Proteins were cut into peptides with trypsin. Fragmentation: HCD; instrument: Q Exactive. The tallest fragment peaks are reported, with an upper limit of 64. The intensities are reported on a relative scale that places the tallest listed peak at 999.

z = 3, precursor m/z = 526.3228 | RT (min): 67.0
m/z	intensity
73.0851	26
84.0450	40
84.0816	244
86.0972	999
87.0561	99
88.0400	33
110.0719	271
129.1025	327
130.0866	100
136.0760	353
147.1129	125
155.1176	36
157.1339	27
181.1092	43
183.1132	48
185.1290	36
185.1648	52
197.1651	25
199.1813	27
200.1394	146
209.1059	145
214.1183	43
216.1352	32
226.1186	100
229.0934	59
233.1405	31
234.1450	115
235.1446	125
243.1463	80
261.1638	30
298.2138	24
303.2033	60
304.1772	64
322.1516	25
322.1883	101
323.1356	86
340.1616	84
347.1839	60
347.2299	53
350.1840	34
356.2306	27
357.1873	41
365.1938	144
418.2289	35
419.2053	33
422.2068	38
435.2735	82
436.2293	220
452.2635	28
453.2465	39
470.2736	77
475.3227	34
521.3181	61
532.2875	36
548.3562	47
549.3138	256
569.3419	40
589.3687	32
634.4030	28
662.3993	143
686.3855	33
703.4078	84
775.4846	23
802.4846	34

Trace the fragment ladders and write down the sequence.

The precursor has m/z 526.3228 and charge 3+, which gives a neutral mass of 1575.947 Da.

y fragments, read from the C-terminus, starting with one water and one proton (19.018):
y1 147.1129: +128.0951 = K
y2 234.1450: +87.0321 = S
y3 347.2299: +113.0849 = L/I
y4 475.3227: +128.0928 = K
y5 589.3687: +114.0460 = N
y6 703.4078: +114.0391 = N
y7 802.4846: +99.0768 = V
Remainder from the last y ion to MH+: 774.47 = a gap, left open

Start at 1.007 (a proton) and follow the b series from the N-terminus:
b? 365.1938: +364.1865 = a gap, left open
b? 436.2293: +71.0355 = A
b? 549.3138: +113.0845 = L/I
b? 662.3993: +113.0855 = L/I
b? 775.4846: +113.0853 = L/I

So far the sequence reads <364.1865>ALLLVNNKLSK, with masses in place of the unread parts. Any L could be I.

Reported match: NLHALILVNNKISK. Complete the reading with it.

364.1865 Da is NLH, whose residues add up to 364.186.
The whole peptide comes to 1575.946 Da, against 1575.947 measured.

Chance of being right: 99%
Assigned peaks:
84.0816,K-NH3 immonium
86.0972,L/I immonium
87.0561,a1
110.0719,H immonium
129.1025,y1-H2O
130.0866,y1-NH3
147.1129,y1
157.1339,int(AL-CO)
185.1290,int(AL)
200.1394,a2
214.1183,int(VN)
216.1352,y2-H2O
229.0934,int(NN)
234.1450,y2
243.1463,int(NK)
298.2138,int(ALI)
322.1883,int(LHA)
347.1839,b3-H2O
347.2299,y3
356.2306,int(NKI)
357.1873,int(NNK)
365.1938,b3
419.2053,b4-NH3
435.2735,int(LHAL)
436.2293,b4
470.2736,int(NNKI)
475.3227,y4
521.3181,a5
532.2875,b5-NH3
549.3138,b5
589.3687,y5
634.4030,a6
662.3993,b6
686.3855,y6-NH3
703.4078,y6
775.4846,b7
802.4846,y7